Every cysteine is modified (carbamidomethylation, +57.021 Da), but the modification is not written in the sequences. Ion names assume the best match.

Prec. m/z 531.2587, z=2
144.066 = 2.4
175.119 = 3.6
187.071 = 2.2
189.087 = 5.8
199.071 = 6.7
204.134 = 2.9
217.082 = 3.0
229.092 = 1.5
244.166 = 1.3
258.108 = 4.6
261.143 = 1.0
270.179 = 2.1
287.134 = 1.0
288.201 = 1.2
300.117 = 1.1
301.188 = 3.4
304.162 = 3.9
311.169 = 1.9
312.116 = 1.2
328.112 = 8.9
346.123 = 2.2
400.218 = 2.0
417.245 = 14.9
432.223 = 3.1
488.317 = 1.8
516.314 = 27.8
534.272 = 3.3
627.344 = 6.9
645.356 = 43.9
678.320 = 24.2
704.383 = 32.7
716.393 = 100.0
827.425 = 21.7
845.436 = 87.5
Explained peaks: [(175.12, "y1 +R"), (304.16, "y2 +E"), (417.25, "y3 +L"), (516.31, "y4 +V"), (645.36, "y5 +E"), (716.39, "y6 +A"), (845.44, "y7 +E"), (217.08, "b2 +DT"), (346.12, "b3 +E"), (287.13, "y2-NH3"), (400.22, "y3-NH3"), (627.34, "y5-H2O"), (827.43, "y7-H2O"), (199.07, "b2-H2O"), (328.11, "b3-H2O"), (189.09, "a2")]
Possible identities: {"DTEAEVLER": "almost certain, 99%"}
Chemical formula: C43H72N12O19
Matched intensity: 79%
Bond coverage: 7 of 8
Protein's organism: Homo sapiens
Precursor neutral mass: 1060.503 Da

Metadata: The sample was prepared from Homo sapiens. The sample: clinical group: ovarian cancer metastasis; extract: ECM enrichment, urea solubilization, trypsin digest. The digestion used trypsin. For these measurements the instrument was Q Exactive.